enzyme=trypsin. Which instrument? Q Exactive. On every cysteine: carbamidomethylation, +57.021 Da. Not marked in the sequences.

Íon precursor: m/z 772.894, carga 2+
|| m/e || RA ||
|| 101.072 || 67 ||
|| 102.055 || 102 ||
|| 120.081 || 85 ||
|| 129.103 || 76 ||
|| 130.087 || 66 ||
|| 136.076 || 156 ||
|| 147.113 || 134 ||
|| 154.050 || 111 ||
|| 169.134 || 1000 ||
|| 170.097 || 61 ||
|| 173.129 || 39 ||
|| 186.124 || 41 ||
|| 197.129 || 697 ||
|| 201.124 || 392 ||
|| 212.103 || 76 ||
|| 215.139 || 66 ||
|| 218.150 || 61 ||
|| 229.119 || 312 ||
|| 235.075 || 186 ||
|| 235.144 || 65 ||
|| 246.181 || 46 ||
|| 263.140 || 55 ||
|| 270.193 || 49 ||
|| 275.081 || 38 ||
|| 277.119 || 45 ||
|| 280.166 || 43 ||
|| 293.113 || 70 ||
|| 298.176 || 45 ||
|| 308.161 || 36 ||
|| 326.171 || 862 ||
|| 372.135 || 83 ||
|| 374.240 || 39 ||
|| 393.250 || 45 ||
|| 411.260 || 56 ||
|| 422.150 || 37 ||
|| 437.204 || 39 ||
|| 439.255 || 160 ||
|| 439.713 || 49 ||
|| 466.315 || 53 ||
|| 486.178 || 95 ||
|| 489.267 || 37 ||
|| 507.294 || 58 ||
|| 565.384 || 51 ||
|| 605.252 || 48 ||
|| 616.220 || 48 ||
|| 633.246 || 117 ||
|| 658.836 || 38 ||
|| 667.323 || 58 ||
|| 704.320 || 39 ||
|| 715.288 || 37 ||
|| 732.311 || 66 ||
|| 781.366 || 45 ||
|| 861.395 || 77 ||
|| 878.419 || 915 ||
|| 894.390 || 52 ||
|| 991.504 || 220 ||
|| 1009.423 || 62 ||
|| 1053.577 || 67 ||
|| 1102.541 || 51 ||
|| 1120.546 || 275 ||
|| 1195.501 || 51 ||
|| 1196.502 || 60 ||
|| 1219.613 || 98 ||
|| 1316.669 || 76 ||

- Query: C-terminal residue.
  K, that is, lysine.

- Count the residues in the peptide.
  It has 13 residues.

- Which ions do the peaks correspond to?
  y1 = 147.113, y2 = 246.181, y3 = 393.250, y4 = 507.294, y5 = 667.323, y6 = 781.366, y7 = 878.419, y7^2 = 439.713, y8 = 991.504, y9 = 1120.546, y10 = 1219.613, y11 = 1316.669, y11^2 = 658.836, b2 = 229.119, b3 = 326.171, y1-18 = 129.103, y1-17 = 130.087, y7-17 = 861.395, y9-18 = 1102.541, b3-18 = 308.161, a2 = 201.124, a3 = 298.176, internal PV-28 = 169.134, internal PV = 197.129, internal PN = 212.103, internal NC = 275.081, internal PNC = 372.135, internal CNF = 422.150, internal PVEL = 439.255, internal PNCN = 486.178, internal PNCNF = 633.246, internal PNCNFV = 732.311, Imm-E = 102.055, Imm-F = 120.081

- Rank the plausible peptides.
  VEPVELPNCNFVK
Match confidence: 0.99
Also possible: none close